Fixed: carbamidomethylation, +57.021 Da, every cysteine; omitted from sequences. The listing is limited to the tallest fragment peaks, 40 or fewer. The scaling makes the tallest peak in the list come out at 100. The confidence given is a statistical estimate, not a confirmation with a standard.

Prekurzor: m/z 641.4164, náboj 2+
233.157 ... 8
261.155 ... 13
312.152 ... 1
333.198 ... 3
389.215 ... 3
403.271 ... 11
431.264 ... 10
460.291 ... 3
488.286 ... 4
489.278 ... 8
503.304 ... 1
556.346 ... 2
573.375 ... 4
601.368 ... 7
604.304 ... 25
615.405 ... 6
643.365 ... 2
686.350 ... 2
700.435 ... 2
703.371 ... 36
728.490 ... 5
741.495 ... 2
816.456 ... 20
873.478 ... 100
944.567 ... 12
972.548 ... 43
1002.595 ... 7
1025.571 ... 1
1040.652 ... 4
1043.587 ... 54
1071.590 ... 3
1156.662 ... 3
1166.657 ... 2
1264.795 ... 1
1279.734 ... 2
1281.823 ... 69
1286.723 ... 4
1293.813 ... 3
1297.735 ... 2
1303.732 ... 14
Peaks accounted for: y7 at 741.495 | y10 at 1040.652 | prec at 1281.823
Candidate sequences:
* KIGEILVLVAAR (about even)
Neutral mass: 1280.818 Da

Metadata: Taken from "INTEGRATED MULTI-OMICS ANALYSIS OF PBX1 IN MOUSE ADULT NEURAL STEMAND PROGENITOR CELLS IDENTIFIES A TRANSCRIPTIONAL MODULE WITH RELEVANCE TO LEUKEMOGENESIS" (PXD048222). The sample derives from Mus musculus. Proteolytic enzyme: trypsin. The instrument in this experiment was timsTOF Pro 2. The peak lists were processed by MaxQuant, which moves fragments of known charge to their 1+ m/z.